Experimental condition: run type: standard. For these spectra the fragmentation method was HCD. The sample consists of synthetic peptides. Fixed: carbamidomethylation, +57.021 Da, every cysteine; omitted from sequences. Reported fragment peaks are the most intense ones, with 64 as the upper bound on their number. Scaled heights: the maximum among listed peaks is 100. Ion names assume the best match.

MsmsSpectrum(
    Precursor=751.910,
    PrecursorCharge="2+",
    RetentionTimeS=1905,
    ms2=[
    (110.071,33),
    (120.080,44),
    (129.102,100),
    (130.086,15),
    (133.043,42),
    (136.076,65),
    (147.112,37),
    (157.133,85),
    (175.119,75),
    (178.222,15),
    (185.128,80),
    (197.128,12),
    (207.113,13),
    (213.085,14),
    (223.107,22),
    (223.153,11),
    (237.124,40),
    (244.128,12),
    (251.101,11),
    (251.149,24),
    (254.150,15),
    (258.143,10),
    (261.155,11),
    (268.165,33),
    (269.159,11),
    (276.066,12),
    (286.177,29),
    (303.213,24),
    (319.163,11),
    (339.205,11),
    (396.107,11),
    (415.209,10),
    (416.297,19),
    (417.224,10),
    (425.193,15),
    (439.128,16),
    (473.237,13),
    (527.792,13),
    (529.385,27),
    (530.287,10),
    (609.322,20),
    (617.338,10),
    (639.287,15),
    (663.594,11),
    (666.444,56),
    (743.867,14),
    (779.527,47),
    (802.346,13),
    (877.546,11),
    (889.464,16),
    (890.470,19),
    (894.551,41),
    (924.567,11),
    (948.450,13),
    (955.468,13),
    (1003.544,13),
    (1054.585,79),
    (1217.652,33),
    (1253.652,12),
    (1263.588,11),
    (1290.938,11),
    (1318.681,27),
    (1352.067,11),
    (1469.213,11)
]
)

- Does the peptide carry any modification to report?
  No, none to report.

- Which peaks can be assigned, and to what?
  y1 = 175.119, y2 = 303.213, y3 = 416.297, y4 = 529.385, y5 = 666.444, y6 = 779.527, y7 = 894.551, y8 = 1054.585, y8²⁺ = 527.792, y9 = 1217.652, y9²⁺ = 609.322, y10 = 1318.681, b2 = 185.128, b3 = 286.177, b3-H2O = 268.165, a2 = 157.133, int LH = 251.149, int CD = 276.066, int YCD = 439.128, H immonium = 110.071, C(cam) immonium = 133.043, Y immonium = 136.076

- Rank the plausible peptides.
  - ALTYCDLHIIKR [secure]

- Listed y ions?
  y1, y2, y3, y4, y5, y6, y7, y8, y9 and y10.

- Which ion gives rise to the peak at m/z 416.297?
  That peak, m/z 416.297, is y3: the last 3 residues (IKR), charge 1+.